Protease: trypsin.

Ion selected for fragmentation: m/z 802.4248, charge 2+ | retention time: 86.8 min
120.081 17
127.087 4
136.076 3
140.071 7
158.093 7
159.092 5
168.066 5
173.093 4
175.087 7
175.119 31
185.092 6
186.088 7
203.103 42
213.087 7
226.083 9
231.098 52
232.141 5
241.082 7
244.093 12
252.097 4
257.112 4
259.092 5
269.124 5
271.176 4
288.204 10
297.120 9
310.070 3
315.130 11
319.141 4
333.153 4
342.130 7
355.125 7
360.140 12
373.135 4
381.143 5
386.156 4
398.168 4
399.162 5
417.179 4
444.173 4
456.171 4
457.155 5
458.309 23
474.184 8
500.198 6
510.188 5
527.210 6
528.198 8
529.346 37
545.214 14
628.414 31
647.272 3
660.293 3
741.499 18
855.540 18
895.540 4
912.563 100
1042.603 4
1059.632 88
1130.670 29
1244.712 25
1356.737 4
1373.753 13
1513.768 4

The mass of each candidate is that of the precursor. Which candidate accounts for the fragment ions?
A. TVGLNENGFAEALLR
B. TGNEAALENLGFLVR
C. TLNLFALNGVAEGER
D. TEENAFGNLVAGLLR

The answer is D.

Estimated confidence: almost certain, 99%
Fragment ions: 120.081 (F immonium), 158.093 (y1-NH3), 175.119 (y1), 186.088 (int. NA), 203.103 (a2), 213.087 (b2-H2O), 226.083 (int. EN-H2O), 231.098 (b2), 241.082 (int. EE-H2O), 244.093 (int. EN), 259.092 (int. EE), 271.176 (y2-NH3), 288.204 (y2), 297.120 (int. ENA-H2O), 315.130 (int. ENA), 319.141 (int. FGN), 333.153 (int. NAF), 342.130 (b3-H2O), 355.125 (int. EEN-H2O), 360.140 (b3), 373.135 (int. EEN), 444.173 (int. EENA), 456.171 (b4-H2O), 457.155 (b4-NH3), 458.309 (y4), 474.184 (b4), 527.210 (b5-H2O), 528.198 (b5-NH3), 529.346 (y5), 628.414 (y6), 741.499 (y7), 855.540 (y8), 895.540 (y9-NH3), 912.563 (y9), 1042.603 (y10-NH3), 1059.632 (y10), 1130.670 (y11), 1244.712 (y12), 1356.737 (y13-NH3), 1373.753 (y13)